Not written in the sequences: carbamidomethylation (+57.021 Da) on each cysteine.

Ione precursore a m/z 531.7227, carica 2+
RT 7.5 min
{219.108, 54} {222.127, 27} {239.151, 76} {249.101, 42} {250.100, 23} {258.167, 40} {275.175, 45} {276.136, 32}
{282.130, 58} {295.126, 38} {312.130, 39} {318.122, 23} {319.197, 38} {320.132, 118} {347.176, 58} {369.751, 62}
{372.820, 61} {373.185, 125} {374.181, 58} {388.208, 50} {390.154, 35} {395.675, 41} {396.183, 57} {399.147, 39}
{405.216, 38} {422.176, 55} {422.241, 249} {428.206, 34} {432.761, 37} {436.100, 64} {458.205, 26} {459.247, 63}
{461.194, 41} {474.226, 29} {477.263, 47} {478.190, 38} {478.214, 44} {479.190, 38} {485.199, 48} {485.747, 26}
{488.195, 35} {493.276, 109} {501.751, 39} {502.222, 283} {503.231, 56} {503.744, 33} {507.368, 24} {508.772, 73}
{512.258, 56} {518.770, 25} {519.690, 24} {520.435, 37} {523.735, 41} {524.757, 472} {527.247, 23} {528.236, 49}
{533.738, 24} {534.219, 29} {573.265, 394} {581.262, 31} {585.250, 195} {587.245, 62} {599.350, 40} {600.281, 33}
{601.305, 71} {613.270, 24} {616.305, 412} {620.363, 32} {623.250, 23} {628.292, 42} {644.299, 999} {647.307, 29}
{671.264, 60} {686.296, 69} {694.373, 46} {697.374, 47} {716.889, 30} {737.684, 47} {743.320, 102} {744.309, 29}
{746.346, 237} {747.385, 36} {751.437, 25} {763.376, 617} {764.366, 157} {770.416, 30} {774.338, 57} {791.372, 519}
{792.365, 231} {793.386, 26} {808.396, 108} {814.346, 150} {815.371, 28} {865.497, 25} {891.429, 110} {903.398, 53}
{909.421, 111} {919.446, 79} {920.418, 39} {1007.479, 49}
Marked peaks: 585.250 y(4), 814.346 y(7), 320.132 b(3), 743.320 y(6), 686.296 y(5), 422.176 y(3), 478.214 b(5), 249.101 b(2), 312.130 b(6)-18^2+, 318.122 y(2)-17, 623.250 b(6)-18
Rank 1: (pyro)-QHAGTYSCR (confidence 90%)
Elemental formula: C43H63N15O15S; Theoretical neutral mass: 1061.4349 Da; Intensity explained: 9%; Backbone bonds with an ion: 5 of 8; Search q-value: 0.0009; Measured neutral mass: 1061.431 Da; Residues whose order the peaks leave open: Q1-H2, S7-R9

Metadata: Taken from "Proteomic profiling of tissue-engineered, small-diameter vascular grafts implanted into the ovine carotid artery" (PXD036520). Organism(s): Ovis aries. Proteins were proteolysed with trypsin. Spectra from timsTOF Pro.